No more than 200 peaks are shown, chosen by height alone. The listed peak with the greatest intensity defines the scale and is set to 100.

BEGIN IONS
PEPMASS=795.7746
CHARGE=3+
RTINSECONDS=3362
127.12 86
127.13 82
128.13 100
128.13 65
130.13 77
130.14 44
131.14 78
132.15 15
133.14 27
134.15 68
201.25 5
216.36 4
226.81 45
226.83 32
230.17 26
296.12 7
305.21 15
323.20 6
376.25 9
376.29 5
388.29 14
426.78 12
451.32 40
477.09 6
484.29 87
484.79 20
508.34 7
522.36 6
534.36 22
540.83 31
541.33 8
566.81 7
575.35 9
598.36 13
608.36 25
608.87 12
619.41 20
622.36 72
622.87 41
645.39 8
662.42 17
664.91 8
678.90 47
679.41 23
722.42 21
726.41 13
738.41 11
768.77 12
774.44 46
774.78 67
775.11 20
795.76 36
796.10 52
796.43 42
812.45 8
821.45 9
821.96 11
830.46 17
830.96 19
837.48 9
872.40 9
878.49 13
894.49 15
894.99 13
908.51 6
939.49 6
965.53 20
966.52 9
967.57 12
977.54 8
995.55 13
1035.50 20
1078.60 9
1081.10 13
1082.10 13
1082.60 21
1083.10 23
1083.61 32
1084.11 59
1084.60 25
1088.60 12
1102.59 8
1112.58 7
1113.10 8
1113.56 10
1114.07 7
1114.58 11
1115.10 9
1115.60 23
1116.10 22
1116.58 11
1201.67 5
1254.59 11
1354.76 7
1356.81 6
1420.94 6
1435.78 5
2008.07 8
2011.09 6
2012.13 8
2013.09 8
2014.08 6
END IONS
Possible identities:
#1 (+304.21)-K(+304.21)DDLYLSSEQM(+15.99)K(+304.21) [0.99]
Calculated monoisotopic mass: 2384.3079 Da | Intensity explained: 62% | Cleavages seen: 9 of 11 | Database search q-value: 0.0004 | Neutral mass: 2384.302 Da
Assignments: 128.13 is tag reporter; 484.29 is b(3)^2+; 127.12 is tag reporter; 127.13 is tag reporter; 131.14 is tag reporter; 130.13 is tag reporter; 622.36 is b(5)^2+; 134.15 is tag reporter; 774.78 is prec-CH4SO^3+ isotope; 128.13 is tag reporter; 678.90 is b(6)^2+; 774.44 is prec-CH4SO^3+; 130.14 is tag reporter; 622.87 is b(5)^2+ isotope; 451.32 is y(1); 540.83 is b(4)^2+; 133.14 is tag reporter; 679.41 is b(6)^2+ isotope; 534.36 is y(2)-CH4SO; 722.42 is b(7)^2+; 484.79 is b(3)^2+ isotope; 965.53 is y(6)-CH4SO; 775.11 is prec-CH4SO^3+ 2nd isotope; 830.96 is b(9)^2+ isotope; 830.46 is b(9)^2+; 662.42 is y(3)-CH4SO; 894.49 is b(10)^2+; 305.21 is whole tag; 132.15 is tag reporter; 598.36 is y(2); 878.49 is y(5)-CH4SO; 894.99 is b(10)^2+ isotope; 726.41 is y(3); 967.57 is b(3); 426.78 is b(2)^2+; 821.96 is b(9)-H2O^2+ isotope; 1078.60 is y(7)-CH4SO; 966.52 is y(6)-CH4SO isotope; 821.45 is b(9)-H2O^2+; 541.33 is b(4)^2+ isotope; 1354.76 is y(9)-CH4SO; 1356.81 is b(6)

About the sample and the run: The proteins were cleaved with trypsin. The mass spectrometer used for acquisition was Orbitrap Fusion Lumos.